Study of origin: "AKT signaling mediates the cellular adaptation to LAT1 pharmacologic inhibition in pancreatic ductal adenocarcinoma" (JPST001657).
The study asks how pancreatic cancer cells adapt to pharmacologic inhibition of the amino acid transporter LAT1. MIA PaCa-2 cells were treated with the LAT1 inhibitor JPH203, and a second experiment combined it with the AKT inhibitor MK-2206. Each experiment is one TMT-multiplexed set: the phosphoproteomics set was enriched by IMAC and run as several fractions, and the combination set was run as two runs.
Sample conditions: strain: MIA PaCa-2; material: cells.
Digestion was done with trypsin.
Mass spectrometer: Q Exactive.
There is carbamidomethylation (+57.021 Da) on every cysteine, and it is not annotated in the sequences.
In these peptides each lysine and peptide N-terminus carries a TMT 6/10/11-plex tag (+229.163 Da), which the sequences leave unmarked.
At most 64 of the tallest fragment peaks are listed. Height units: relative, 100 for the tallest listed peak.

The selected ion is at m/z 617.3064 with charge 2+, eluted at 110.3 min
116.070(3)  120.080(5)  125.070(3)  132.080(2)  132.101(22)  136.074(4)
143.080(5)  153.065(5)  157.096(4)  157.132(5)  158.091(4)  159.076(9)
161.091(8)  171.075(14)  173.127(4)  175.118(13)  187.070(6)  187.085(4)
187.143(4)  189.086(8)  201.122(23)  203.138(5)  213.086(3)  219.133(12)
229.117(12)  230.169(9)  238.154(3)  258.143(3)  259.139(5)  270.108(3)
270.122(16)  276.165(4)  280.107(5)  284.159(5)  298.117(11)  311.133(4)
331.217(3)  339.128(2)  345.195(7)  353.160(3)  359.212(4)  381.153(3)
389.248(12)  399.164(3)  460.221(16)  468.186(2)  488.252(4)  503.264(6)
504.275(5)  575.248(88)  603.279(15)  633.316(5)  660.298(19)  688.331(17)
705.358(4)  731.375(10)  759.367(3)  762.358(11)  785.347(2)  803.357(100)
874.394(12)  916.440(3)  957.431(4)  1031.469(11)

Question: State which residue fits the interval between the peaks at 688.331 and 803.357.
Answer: The residue mass of aspartate (D) is 115.027, which matches the gap of 115.026.

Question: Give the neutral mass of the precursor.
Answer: Result 1232.598 Da; calc: (m/z − 1.00728) × 2.

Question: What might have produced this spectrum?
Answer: DDDIDIDAI
Match probability: 99%
Other candidates: none in contention

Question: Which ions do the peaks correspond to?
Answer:
- 132.101: y1
- 203.138: y2
- 345.195: b1
- 460.221: b2
- 575.248: b3
- 688.331: b4
- 803.357: b5
- 916.440: b6
- 1031.469: b7
- 785.347: b5-H2O
- 159.076: int DA-CO
- 187.070: int DA
- 201.122: int DI-CO
- 229.117: int DI
- 230.169: tag ion

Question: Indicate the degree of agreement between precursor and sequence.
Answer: The error is +0.6 ppm relative to the theoretical m/z of 617.3060.